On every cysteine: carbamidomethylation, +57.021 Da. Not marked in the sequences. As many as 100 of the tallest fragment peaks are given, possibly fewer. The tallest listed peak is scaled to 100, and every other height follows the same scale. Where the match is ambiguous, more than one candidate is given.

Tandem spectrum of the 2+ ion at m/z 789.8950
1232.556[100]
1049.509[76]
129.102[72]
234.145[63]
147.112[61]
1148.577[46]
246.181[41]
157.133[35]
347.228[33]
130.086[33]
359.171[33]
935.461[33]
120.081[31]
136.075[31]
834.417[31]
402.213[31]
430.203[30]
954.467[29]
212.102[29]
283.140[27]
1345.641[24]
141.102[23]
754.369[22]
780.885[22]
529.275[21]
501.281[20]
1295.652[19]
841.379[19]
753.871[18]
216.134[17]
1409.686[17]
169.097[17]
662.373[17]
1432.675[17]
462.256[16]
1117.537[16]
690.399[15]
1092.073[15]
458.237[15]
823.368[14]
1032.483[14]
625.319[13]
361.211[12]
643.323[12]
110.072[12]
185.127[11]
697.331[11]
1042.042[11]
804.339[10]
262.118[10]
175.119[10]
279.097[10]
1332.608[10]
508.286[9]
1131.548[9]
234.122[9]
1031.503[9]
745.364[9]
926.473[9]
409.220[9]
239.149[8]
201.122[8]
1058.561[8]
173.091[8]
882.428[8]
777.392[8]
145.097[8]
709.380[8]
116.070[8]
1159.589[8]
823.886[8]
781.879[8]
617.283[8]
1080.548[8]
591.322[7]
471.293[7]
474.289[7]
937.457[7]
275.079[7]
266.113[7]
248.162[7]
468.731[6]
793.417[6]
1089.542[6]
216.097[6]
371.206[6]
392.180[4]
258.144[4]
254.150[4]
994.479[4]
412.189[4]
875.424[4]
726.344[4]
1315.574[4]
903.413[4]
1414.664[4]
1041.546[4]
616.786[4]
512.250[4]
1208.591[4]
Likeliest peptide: VRDYYGSLYDLSK (prob. 98%)
Calculated mass: 1577.7726 Da
Mass error: +1.8 ppm
Explained intensity: 39%
Bonds covered: 8 of 12
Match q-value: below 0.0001
Protein: Glucosidase II subunit alpha (A0A7M6URH4)
Location: 499-511
Species: Nasonia vitripennis
Precursor neutral mass: 1577.775 Da
Order taken from the database: V1-D3, G6-S7
Ions assigned: 129.102 y1-H2O, 130.086 y1-NH3, 136.075 imm Y, 147.112 y1, 216.134 y2-H2O, 234.145 y2, 239.149 b2-NH3, 258.144 GSL internal, 347.228 y3, 371.206 b3, 392.180 LYD internal, 412.189 b7-H2O++, 462.256 y4, 468.731 b8-H2O++, 616.786 b10++, 625.319 y5, 697.331 b5, 780.885 parent-H2O++, 823.368 b7-H2O, 841.379 b7, 926.473 a8, 954.467 b8, 1089.542 a9, 1117.537 b9, 1208.591 y10, 1232.556 b10, 1345.641 b11, 1414.664 b12-H2O, 1432.675 b12
Further peaks fit a co-eluting peptide: APNFVNTGDSTLDVK/2 at m/z 789.40, with 169.097 b2, 246.181 y2, 283.140 b3, 361.211 y3, 474.289 y4, 529.275 b5, 643.323 b6, 662.373 y6, 834.417 y8, 935.461 y9, 1049.509 y10, 1148.577 y11, 1295.652 y12, 1332.608 b13, 1409.686 y13

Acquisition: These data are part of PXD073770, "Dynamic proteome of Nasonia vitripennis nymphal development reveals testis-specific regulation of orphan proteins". The sample originates from Nasonia vitripennis. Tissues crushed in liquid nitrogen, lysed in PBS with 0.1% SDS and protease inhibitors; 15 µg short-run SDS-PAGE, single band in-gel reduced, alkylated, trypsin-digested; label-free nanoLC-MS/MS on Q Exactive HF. The digesting enzyme was trypsin. Spectra were acquired on Q Exactive HF.